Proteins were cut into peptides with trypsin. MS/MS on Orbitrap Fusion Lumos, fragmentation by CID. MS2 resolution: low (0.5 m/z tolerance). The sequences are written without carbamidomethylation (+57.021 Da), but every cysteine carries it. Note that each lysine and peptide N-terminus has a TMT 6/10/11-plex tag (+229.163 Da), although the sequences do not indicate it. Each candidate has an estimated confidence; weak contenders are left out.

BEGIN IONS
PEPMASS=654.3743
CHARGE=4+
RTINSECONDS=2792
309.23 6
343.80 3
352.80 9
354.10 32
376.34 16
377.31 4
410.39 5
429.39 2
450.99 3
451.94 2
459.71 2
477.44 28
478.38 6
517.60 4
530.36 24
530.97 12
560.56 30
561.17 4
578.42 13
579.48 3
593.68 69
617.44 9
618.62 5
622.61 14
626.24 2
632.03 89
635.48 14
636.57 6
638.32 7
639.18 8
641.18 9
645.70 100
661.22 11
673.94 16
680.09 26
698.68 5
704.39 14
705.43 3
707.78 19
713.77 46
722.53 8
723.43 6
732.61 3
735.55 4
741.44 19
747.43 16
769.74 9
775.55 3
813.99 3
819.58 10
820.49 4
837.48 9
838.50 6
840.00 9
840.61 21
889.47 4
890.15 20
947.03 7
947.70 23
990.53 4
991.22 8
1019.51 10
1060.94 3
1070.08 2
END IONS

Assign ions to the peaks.
376.34 (y1 +K); 477.44 (y2 +T); 578.42 (y3 +T); 635.48 (y4 +G); 722.53 (y5 +S); 837.48 (y6 +D); 530.36 (b3++ +KKD); 775.55 (b7++); 840.00 (b8++ +E); 560.56 (b8+++); 593.68 (b9+++ +V); 947.03 (b10++ +D); 632.03 (b10+++); 990.53 (b11++ +S); 1019.51 (b12++ +G); 680.09 (b12+++); 713.77 (b13+++ +T); 747.43 (b14+++ +T); 617.44 (y4-H2O); 704.39 (y5-H2O); 819.58 (y6-H2O); 377.31 (y1 isotope); 478.38 (y2 isotope); 579.48 (y3 isotope); 618.62 (y4-H2O isotope); 636.57 (y4 isotope); 838.50 (y6 isotope)

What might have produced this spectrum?
1. KKDPETYEVDSGTTK (prob. 99%)

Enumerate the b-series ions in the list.
b3, b7, b8, b9, b10, b11, b12, b13 and b14.

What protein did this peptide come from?
DNA-directed RNA polymerase I subunit RPA43 (POLR1F, Q3B726), residues 232 to 246.

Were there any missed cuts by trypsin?
The sequence shows 2: after K1 and K2.

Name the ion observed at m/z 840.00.
Assignment for m/z 840.00: b8++, i.e. the first 8 residues (KKDPETYE), charge 2+.